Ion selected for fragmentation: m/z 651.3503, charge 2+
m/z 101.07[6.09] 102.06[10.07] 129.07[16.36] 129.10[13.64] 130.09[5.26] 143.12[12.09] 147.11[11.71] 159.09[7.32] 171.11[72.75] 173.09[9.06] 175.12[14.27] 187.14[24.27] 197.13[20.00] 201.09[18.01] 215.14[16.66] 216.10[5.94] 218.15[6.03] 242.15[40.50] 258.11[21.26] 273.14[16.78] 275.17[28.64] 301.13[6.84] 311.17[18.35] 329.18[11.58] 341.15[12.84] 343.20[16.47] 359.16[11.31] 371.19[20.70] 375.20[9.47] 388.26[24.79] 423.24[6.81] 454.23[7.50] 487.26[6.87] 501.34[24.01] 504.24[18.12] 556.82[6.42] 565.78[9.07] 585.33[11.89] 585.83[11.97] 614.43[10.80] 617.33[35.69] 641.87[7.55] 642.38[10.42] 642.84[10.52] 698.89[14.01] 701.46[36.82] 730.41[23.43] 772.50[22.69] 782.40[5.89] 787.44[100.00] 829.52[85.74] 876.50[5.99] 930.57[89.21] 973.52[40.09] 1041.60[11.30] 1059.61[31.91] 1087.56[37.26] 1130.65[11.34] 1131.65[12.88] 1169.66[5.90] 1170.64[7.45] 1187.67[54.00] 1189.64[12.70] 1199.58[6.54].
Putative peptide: LTNWGLLEAER
Estimated confidence: 99%
Competing matches: none close
Modified residues: none | Formula: C58H92N16O18 | Calculated monoisotopic mass: 1300.6776 Da | Precursor error: +6.5 ppm | Share of listed intensity explained: 31% | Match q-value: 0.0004 | Observed mass: 1300.686 Da
Peak identities:
imm E: 102.06
imm W: 159.09
y1: 175.12
a2: 187.14
b2-H2O: 197.13
b2: 215.14
b3-H2O: 311.17
b3: 329.18
y3: 375.20
y8++: 487.26
y4: 504.24
y5: 617.33
precursor-NH3++: 642.84
y6: 730.41
y7: 787.44
y8: 973.52
y9: 1087.56
Probably mixed in: IGAETGASILLGAK/2 at m/z 650.88, with y1 147.11, b2 171.11, y2 218.15, b3 242.15, y3 275.17, b4 371.19, y4 388.26, y5 501.34, y7 701.46, y8 772.50, y9 829.52, y10 930.57, y11 1059.61, y12 1130.65, y13 1187.67

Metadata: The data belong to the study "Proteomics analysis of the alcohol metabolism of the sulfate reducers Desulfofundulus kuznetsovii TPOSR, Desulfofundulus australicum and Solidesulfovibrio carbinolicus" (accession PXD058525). Conditions of this sample: material: cells; genotype: wild type; treatment: electron donor: methanol; dose: 20 mM; medium: sulfate basal medium with cobalt and vitamin B12; time: mid-exponential phase. Digestion protease: trypsin. For these measurements the instrument was Orbitrap Exploris 480 and fragmentation was done by HCD.